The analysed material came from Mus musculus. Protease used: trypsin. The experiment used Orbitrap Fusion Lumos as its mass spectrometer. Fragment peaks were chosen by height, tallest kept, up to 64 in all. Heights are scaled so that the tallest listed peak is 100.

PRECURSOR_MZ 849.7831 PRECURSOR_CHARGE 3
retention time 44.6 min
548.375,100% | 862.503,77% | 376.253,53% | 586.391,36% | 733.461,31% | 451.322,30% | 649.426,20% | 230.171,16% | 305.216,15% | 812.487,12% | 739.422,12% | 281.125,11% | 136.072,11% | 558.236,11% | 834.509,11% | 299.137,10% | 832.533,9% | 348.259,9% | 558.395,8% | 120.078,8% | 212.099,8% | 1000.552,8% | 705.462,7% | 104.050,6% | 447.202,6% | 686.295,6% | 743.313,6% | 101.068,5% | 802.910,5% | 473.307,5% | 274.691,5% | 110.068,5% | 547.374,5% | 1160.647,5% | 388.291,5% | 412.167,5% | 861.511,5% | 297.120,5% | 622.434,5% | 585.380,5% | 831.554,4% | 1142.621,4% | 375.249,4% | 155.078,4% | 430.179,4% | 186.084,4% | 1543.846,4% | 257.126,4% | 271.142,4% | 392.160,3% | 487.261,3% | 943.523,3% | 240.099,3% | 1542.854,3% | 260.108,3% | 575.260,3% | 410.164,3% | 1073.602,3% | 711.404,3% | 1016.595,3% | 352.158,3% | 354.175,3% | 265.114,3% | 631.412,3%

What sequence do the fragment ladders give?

The precursor, m/z 849.7831 with charge state 3+, has neutral mass 2546.327 Da.

The y ions, taken from the C-terminus, build up from water plus a proton (19.018):
y1 451.322: +432.304 = K(+304.21)
y2 548.375: +97.053 = P
y3 649.426: +101.051 = T
y4 812.487: +163.061 = Y
y5 943.523: +131.036 = M
y6 1000.552: +57.029 = G
Interval from the last y ion to the full peptide (MH+): 1546.78 = a gap, left open

Here is the b series, read from the N-terminus and starting from a proton (1.007):
b1 376.253: +375.246 = A with the terminal +304.21
b2 473.307: +97.054 = P
b3 586.391: +113.084 = L/I
b4 733.461: +147.070 = F
b5 862.503: +129.042 = E
b ion 1073.602: +211.099 = a gap, perhaps N + P

b 1073.602 plus y 1000.552 differs from the neutral mass plus two protons by 474.19 = a gap, left open

Reading, N- to C-terminus: [TMTpro]-APLFE<gap 211.099><gap 474.19>GMYTPK[TMTpro] (unresolved stretches are given as masses). Leu and Ile weigh the same, so both are written L.

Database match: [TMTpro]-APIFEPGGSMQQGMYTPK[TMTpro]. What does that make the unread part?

211.099 = PGG (calculated 211.096)
474.19 = SMQQ (calculated 474.190)
The whole peptide comes to 2546.316 Da, against 2546.327 measured.

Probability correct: 99%
Explained peaks:
* 257.126 = internal-QQ
* 260.108 = internal-MQ
* 274.691 = y2++
* 299.137 = internal-PGGS
* 305.216 = cleaved tag
* 348.259 = a1
* 376.253 = b1
* 430.179 = internal-PGGSM
* 451.322 = y1
* 473.307 = b2
* 487.261 = internal-PIFE
* 548.375 = y2
* 558.236 = internal-PGGSMQ
* 558.395 = a3
* 586.391 = b3
* 631.412 = y3-H2O
* 649.426 = y3
* 705.462 = a4
* 733.461 = b4
* 812.487 = y4
* 834.509 = a5
* 862.503 = b5
* 943.523 = y5
* 1000.552 = y6
* 1073.602 = b8
* 1142.621 = b9-H2O